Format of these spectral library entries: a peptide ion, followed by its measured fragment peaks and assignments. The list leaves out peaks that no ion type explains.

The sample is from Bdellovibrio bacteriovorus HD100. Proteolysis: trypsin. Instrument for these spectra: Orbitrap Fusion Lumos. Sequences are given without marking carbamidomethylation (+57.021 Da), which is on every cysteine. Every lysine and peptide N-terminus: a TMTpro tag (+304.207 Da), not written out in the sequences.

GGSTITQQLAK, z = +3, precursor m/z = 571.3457
1. mz 212.103 intens 4 int(TQ-H2O)
2. mz 230.113 intens 19 int(TQ)
3. mz 257.124 intens 7 int(QQ)
4. mz 305.214 intens 7 cleaved tag
5. mz 358.171 intens 8 int(TQQ)
6. mz 419.257 intens 4 b2
7. mz 451.319 intens 54 y1
8. mz 488.279 intens 5 b3-H2O
9. mz 506.288 intens 12 b3
10. mz 522.356 intens 100 y2
11. mz 579.340 intens 6 a4
12. mz 589.326 intens 27 b4-H2O
13. mz 607.336 intens 91 b4
14. mz 635.441 intens 34 y3
15. mz 692.425 intens 14 a5
16. mz 702.409 intens 13 b5-H2O
17. mz 720.420 intens 55 b5
18. mz 745.485 intens 2 y4-H2O
19. mz 746.474 intens 9 y4-NH3
20. mz 763.500 intens 9 y4
21. mz 803.458 intens 12 b6-H2O
22. mz 821.466 intens 26 b6
23. mz 874.534 intens 2 y5-NH3
24. mz 921.532 intens 2 a7
25. mz 931.522 intens 2 b7-H2O
26. mz 949.526 intens 10 b7
27. mz 1077.584 intens 3 b8
ID confidence: near certain

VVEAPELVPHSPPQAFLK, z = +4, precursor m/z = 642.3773
1. mz 120.080 intens 32 Imm-F
2. mz 227.102 intens 12 int(PE)
3. mz 235.118 intens 13 int(PH)
4. mz 305.214 intens 9 cleaved tag
5. mz 322.149 intens 9 int(PHS)
6. mz 323.171 intens 8 int(PPQ)
7. mz 340.186 intens 7 int(PEL)
8. mz 376.289 intens 6 a1
9. mz 394.206 intens 7 int(PPQA)
10. mz 404.282 intens 23 b1
11. mz 451.319 intens 100 y1
12. mz 503.349 intens 22 b2
13. mz 552.839 intens 11 y7++
14. mz 564.402 intens 62 y2
15. mz 632.393 intens 49 b3
16. mz 644.314 intens 8 int(PHSPPQ)
17. mz 675.436 intens 5 a4
18. mz 703.428 intens 67 b4
19. mz 711.471 intens 15 y3
20. mz 713.408 intens 4 y10++
21. mz 713.913 intens 4 y10++ M+1
22. mz 782.508 intens 13 y4
23. mz 892.994 intens 6 b14++
24. mz 928.510 intens 12 b15++
25. mz 929.518 intens 25 b6
26. mz 1042.606 intens 10 b7
27. mz 1104.670 intens 7 y7
28. mz 1141.673 intens 27 b8
29. mz 1375.784 intens 4 b10
ID confidence: near certain